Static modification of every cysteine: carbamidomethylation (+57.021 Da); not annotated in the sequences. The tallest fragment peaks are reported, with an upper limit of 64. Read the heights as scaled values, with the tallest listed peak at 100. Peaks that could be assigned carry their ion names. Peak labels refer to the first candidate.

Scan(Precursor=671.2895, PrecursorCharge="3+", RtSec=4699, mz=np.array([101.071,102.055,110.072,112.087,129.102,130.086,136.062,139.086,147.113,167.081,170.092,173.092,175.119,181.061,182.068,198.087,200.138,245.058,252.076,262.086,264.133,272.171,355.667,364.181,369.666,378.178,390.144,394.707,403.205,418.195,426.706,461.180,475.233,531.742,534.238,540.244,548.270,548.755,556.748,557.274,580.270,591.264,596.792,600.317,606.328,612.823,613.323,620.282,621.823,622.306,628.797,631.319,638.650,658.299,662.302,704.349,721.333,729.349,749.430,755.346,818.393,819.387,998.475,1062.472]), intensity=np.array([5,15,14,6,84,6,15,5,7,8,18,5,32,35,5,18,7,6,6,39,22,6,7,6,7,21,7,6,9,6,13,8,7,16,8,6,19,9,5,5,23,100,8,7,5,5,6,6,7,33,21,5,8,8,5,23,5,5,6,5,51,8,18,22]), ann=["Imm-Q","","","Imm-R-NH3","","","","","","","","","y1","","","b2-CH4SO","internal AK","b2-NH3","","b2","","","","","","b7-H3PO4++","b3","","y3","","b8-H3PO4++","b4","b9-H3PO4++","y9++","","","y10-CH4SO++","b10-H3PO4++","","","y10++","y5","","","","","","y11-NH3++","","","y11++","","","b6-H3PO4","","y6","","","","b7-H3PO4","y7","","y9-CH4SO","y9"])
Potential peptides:
* NM[Oxidation]QAKS[Phospho]PPPM[Oxidation]NLGMNNR, probability 99%
Mods: oxidation on M2, phosphorylation on S6 and oxidation on M10
Mass error: -0.4 ppm
Matched intensity: 54%
Bonds covered: 11 of 16
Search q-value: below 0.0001
Protein match: Myocyte-specific enhancer factor 2C (MEF2C, Q06413)
Location: 235-251
Measured neutral mass: 2010.847 Da

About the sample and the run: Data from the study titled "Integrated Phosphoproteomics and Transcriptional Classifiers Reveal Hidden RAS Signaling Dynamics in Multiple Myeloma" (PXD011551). Material from Homo sapiens was analysed. Recorded for this sample: health: multiple myeloma; strain: MM.1S; extract: phosphopeptide enrichment (Fe3+-IMAC). Protein cleavage by trypsin. Fragmentation was carried out by HCD, with Q Exactive Plus as the instrument.